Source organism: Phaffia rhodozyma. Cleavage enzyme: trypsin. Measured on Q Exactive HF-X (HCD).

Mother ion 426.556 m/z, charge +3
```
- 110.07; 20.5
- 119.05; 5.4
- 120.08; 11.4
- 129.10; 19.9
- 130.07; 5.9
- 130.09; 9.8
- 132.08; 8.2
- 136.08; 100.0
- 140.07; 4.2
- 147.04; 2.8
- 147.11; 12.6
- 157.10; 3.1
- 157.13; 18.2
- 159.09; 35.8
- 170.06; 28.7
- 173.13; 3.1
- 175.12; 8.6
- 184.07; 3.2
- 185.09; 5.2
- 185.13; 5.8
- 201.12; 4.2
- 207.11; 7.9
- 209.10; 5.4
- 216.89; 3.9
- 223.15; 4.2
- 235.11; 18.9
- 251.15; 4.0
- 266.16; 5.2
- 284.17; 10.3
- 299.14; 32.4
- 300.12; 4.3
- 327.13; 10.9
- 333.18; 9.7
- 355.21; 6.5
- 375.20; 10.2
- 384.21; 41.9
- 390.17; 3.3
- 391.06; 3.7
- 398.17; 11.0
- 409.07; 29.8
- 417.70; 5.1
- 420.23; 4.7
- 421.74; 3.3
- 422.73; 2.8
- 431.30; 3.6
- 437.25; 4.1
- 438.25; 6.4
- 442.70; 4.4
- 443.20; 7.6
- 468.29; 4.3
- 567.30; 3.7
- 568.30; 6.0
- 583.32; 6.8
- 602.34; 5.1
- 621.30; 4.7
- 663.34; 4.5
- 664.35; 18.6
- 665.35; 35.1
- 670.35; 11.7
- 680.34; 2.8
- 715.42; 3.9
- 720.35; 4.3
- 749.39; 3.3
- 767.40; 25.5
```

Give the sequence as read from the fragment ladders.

Precursor record: m/z 426.556 | charge 3+ | neutral mass 1276.646 Da.

Take water plus a proton (19.018) as the start and read the y series from the C-terminus:
y1 147.11: +128.09 = K
y2 284.17: +137.06 = H
y3 355.21: +71.04 = A
y4 468.29: +113.08 = L/I
y5 583.32: +115.03 = D
y6 670.35: +87.03 = S
y7 767.40: +97.05 = P
Delta mass, final y ion to intact peptide (MH+): 510.25 = an unresolved gap

b-ion series, N-terminus onward, starting at 1.007 (a proton):
b2 327.13: +326.12 = possibly Y + Y
b3 398.17: +71.04 = A

b 398.17 plus y 767.40 differs from the neutral mass plus two protons by 113.09 = L/I

Together the steps give <326.12>ALPSDLAHK, with each open stretch written as its mass. L is written for L/I.

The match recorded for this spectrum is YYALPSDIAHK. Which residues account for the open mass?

YY accounts for the 326.12 gap (calc. 326.127).
Total: 1276.645 Da calculated, 1276.646 Da from the precursor.

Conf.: 0.99
Ions assigned: imm(Y) at 136.08 | y7++ at 384.21 | a2 at 299.14 | y7 at 767.40 | imm(H) at 110.07 | y1-H2O at 129.10 | internal YA at 235.11 | internal AL-CO at 157.13 | y1 at 147.11 | y6 at 670.35 | b3 at 398.17 | b2 at 327.13 | y2 at 284.17 | y7-H2O++ at 375.20 | y1-NH3 at 130.09 | internal YA-CO at 207.11 | y5 at 583.32 | y3 at 355.21 | internal AL at 185.13 | internal AH at 209.10 | internal PS at 185.09 | y2-H2O at 266.16 | internal PSDIAH at 621.30 | y4 at 468.29 | internal PSD at 300.12 | y7-H2O at 749.39 | internal PS-CO at 157.10